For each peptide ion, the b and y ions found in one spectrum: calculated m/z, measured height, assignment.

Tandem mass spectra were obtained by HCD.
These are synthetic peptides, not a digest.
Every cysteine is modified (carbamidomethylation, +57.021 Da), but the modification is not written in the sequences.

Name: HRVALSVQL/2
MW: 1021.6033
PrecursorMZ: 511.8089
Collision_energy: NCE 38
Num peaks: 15
132.102 26 y(1)
232.640 9 b(4)^2
260.160 9 y(2)
289.182 16 b(5)^2
294.167 18 b(2)
332.698 49 b(6)^2
359.229 7 y(3)
382.232 9 b(7)^2
393.236 4 b(3)
464.273 17 b(4)
577.357 33 b(5)
664.389 100 b(6)
763.457 59 b(7)
885.552 3 y(8)
891.516 12 b(8)

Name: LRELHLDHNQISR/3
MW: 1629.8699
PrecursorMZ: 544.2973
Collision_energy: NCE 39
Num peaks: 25
175.119 85 y(1)
262.151 24 y(2)
270.192 10 b(2)
325.193 46 b(5)^2
375.235 28 y(3)
377.701 44 y(6)^2
381.735 5 b(6)^2
399.235 31 b(3)
435.215 11 y(7)^2
439.248 48 b(7)^2
491.757 8 y(8)^2
503.294 46 y(4)
507.778 21 b(8)^2
512.319 48 b(4)
560.286 9 y(9)^2
564.799 24 b(9)^2
616.828 2 y(10)^2
617.337 100 y(5)
628.828 7 b(10)^2
649.378 78 b(5)
754.395 52 y(6)
762.462 15 b(6)
869.422 33 y(7)
877.489 54 b(7)
982.506 8 y(8)

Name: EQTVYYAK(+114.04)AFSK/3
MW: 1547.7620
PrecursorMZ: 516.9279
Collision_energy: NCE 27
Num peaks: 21
147.113 13 y(1)
234.145 30 y(2)
258.108 11 b(2)
347.698 22 y(5)^2
359.156 4 b(3)
381.213 28 y(3)
383.216 38 y(6)^2
452.250 58 y(4)
458.225 9 b(4)
464.748 57 y(7)^2
546.280 100 y(8)^2
595.814 13 y(9)^2
621.288 11 b(5)
646.338 19 y(10)^2
694.388 58 y(5)
765.425 97 y(6)
784.351 3 b(6)
855.388 2 b(7)
928.489 50 y(7)
1091.552 36 y(8)
1190.620 1 y(9)

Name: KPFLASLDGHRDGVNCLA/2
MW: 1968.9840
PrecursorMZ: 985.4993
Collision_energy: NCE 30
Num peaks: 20
226.155 23 b(2)
373.223 28 b(3)
486.307 35 b(4)
557.345 35 b(5)
707.331 11 y(13)^2
742.849 18 y(14)^2
747.397 15 b(14)^2
757.461 15 b(7)
799.391 11 y(15)^2
804.418 19 b(15)^2
872.488 50 b(8)
872.925 19 y(16)^2
884.433 25 b(16)^2
904.431 30 y(8)
921.452 100 y(17)^2
940.975 57 b(17)^2
1098.511 90 y(10)
1213.538 36 y(11)
1413.654 37 y(13)
1484.691 19 y(14)

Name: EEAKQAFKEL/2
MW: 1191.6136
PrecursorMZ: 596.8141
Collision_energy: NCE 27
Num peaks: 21
132.102 4 y(1)
259.092 19 b(2)
261.145 15 y(2)
330.130 10 b(3)
389.239 32 y(3)
432.253 8 y(7)^2
458.225 12 b(4)
466.745 10 b(8)^2
467.771 42 y(8)^2
531.267 100 b(9)^2
532.293 10 y(9)^2
536.308 16 y(4)
586.283 13 b(5)
607.345 18 y(5)
657.320 15 b(6)
735.404 18 y(6)
804.389 32 b(7)
863.499 16 y(7)
932.484 32 b(8)
934.536 27 y(8)
1061.526 5 b(9)

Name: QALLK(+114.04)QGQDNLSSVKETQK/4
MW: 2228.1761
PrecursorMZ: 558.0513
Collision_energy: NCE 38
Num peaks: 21
147.113 46 y(1)
200.103 19 b(2)
275.171 8 y(2)
313.187 18 b(3)
376.219 38 y(3)
410.232 15 y(7)^2
453.748 32 y(8)^2
505.262 47 y(4)
510.290 19 y(9)^2
548.791 6 b(9)^2
567.312 19 y(10)^2
601.978 8 y(15)^3
624.825 27 y(11)^2
633.357 59 y(5)
717.365 28 y(13)^2
732.425 24 y(6)
819.457 54 y(7)
906.489 100 y(8)
1019.573 14 y(9)
1133.616 8 y(10)
1248.643 11 y(11)

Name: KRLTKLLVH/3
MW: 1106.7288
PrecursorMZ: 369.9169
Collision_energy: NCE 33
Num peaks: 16
156.077 100 y(1)
241.160 2 y(4)^2
250.171 2 b(4)^2
255.145 22 y(2)
285.203 4 b(2)
305.208 1 y(5)^2
314.219 3 b(5)^2
368.229 14 y(3)
370.761 4 b(6)^2
398.287 2 b(3)
427.303 2 b(7)^2
481.313 13 y(4)
499.335 12 b(4)
609.408 3 y(5)
627.430 9 b(5)
740.514 3 b(6)

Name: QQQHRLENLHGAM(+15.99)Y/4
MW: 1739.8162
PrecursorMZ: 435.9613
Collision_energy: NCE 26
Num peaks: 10
182.081 37 y(1)
257.124 5 b(2)
428.890 11 b(10)^3
447.897 70 b(11)^3
471.576 100 b(12)^3
517.760 6 b(8)^2
520.588 37 b(13)^3
574.302 9 b(9)^2
671.342 8 b(11)^2
706.861 12 b(12)^2

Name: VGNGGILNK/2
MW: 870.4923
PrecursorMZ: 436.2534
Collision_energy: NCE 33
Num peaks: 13
147.113 78 y(1)
157.097 37 b(2)
244.166 12 y(4)^2
261.156 72 y(2)
271.140 6 b(3)
301.187 4 y(6)^2
374.240 70 y(3)
487.324 11 y(4)
544.345 14 y(5)
601.367 48 y(6)
611.351 5 b(7)
715.410 35 y(7)
772.431 100 y(8)

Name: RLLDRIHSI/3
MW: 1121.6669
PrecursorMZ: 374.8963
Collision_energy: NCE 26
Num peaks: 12
110.071 9 imm. H
132.102 11 y(1)
219.134 22 y(2)
270.192 3 b(2)
313.193 3 y(5)^2
327.706 21 b(5)^2
356.193 2 y(3)
383.277 2 b(3)
384.248 10 b(6)^2
452.777 100 b(7)^2
496.293 35 b(8)^2
498.303 11 b(4)

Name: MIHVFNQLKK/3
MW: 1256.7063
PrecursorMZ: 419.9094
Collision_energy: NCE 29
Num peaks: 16
147.113 34 y(1)
245.132 9 b(2)
275.208 22 y(2)
382.191 45 b(3)
388.292 17 y(3)
389.235 15 y(6)^2
438.769 16 y(7)^2
481.259 20 b(4)
507.298 100 y(8)^2
516.350 6 y(4)
563.840 13 y(9)^2
628.328 9 b(5)
630.393 21 y(5)
777.462 45 y(6)
870.429 3 b(7)
876.530 30 y(7)